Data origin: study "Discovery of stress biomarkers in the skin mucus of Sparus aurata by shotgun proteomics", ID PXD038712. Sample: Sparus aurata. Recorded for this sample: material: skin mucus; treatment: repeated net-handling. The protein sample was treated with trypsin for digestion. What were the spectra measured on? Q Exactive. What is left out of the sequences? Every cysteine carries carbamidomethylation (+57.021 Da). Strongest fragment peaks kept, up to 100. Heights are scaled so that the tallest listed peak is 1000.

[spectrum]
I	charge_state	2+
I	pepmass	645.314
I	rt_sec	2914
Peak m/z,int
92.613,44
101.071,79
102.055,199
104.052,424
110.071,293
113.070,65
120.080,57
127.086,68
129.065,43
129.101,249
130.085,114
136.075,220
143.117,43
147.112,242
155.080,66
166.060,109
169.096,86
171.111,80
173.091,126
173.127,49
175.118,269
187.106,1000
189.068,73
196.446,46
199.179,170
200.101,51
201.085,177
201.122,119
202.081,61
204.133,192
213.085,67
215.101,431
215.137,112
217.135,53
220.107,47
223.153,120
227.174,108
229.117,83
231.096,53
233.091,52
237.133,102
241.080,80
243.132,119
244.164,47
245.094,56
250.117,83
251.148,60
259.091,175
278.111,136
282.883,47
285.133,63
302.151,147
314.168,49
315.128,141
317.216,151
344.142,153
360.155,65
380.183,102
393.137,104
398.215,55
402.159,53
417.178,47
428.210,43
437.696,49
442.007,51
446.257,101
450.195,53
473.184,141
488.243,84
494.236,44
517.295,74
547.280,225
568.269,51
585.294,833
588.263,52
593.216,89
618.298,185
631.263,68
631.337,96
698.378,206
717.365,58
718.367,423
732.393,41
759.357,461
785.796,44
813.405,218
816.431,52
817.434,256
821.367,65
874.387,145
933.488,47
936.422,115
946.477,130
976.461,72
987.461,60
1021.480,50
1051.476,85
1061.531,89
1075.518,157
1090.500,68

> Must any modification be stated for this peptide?
No, none.

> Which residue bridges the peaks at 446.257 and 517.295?
They sit 71.038 apart, and that matches alanine (A) (residue mass 71.037).

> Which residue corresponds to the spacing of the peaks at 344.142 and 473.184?
Observed difference: 129.042. Matching residue: glutamate (E). Residue mass: 129.043.

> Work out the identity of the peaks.
147.112: y1 +K; 204.133: y2 +G; 317.216: y3 +L; 446.257: y4 +E; 517.295: y5 +A; 631.337: y6 +N; 718.367: y7 +S; 817.434: y8 +V; 946.477: y9 +E; 1075.518: y10 +E; 215.101: b2 +DV; 344.142: b3 +E; 473.184: b4 +E; 129.101: y1-H2O; 130.085: y1-NH3; 187.106: a2; 314.168: int(AEL); 315.128: int(NAE); 402.159: int(SNAE); 428.210: int(NAEL); 102.055: immonium E

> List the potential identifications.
{"DVEEVSNAELGK": 0.99}

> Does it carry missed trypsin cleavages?
The peptide contains none.

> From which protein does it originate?
FYVE, RhoGEF and PH domain containing 4a (fgd4a, A0A671U4V2), residues 704 to 715.